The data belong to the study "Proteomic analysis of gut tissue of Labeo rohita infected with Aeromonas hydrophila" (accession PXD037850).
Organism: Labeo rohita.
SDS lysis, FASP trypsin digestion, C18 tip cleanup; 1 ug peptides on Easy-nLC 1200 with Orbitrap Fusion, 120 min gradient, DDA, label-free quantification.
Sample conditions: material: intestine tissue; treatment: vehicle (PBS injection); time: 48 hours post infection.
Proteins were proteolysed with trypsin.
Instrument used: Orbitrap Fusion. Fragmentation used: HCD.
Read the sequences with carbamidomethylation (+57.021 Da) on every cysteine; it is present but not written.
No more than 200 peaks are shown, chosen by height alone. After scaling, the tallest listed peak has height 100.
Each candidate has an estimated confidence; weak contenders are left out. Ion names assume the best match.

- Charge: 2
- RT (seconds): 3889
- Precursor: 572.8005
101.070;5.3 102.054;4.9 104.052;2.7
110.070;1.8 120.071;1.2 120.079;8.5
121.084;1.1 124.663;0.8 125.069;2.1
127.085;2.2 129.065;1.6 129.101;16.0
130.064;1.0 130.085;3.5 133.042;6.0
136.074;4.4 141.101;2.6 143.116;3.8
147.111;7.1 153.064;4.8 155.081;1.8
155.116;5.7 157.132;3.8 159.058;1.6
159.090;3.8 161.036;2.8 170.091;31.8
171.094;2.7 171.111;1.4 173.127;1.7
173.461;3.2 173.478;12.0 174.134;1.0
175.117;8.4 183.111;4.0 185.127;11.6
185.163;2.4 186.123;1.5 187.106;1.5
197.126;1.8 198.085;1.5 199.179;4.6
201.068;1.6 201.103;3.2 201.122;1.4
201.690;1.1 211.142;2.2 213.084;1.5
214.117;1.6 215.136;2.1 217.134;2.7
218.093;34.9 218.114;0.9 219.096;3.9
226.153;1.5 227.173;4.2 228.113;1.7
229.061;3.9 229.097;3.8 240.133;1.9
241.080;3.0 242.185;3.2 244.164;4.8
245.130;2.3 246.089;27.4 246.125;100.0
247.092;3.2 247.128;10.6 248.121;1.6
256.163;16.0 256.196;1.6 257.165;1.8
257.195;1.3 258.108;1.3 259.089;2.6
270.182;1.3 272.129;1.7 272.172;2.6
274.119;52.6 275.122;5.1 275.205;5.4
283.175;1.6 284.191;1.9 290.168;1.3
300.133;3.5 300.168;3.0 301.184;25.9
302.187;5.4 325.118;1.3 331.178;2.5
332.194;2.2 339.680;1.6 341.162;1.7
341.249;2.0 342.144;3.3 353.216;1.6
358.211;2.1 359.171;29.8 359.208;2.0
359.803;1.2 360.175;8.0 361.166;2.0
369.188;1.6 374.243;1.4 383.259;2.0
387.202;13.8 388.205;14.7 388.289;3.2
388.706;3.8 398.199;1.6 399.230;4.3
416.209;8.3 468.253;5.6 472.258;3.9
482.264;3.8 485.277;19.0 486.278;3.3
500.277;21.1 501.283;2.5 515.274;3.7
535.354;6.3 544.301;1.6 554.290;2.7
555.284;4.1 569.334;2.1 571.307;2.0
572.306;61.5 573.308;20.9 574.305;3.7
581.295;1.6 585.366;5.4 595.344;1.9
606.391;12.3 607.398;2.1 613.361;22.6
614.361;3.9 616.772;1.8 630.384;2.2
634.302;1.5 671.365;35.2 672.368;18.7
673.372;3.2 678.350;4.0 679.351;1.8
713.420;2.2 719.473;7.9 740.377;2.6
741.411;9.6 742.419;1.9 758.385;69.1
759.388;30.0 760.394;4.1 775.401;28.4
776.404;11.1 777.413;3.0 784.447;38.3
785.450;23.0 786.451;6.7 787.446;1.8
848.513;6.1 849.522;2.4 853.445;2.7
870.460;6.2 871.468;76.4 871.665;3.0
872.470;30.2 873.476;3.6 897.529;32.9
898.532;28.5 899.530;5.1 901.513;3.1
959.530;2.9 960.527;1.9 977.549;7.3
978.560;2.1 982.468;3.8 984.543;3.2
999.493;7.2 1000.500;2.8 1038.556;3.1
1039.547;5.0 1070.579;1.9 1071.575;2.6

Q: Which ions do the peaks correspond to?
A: 133.04 [a1] | 159.09 [immonium W] | 175.12 [y1] | 246.13 [a2] | 247.13 [a2 iso1] | 272.13 [y2-NH3] | 274.12 [b2] | 275.12 [b2 iso1] | 359.21 [a3] | 369.19 [b3-H2O] | 387.20 [b3] | 398.20 [SPVN internal] | 468.25 [y4-NH3] | 485.28 [y4] | 486.28 [y4 iso1] | 500.28 [IIWS internal] | 501.28 [IIWS internal iso1] | 555.28 [y5-NH3] | 740.38 [y6-H2O] | 758.39 [y6] | 759.39 [y6 iso1] | 760.39 [y6 iso2] | 871.47 [y7] | 872.47 [y7 iso1] | 873.48 [y7 iso2] | 984.54 [y8]

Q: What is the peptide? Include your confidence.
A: CIIWSPVNR, probability 0.98
Probably mixed in: NMLLVGVDGPK, charge 2, m/z 571.82; its peaks: 147.11 [y1] | 244.16 [y2] | 246.09 [b2] | 301.18 [y3] | 359.17 [b3] | 416.21 [y4] | 515.27 [y5] | 671.37 [y7] | 784.45 [y8] | 897.53 [y9]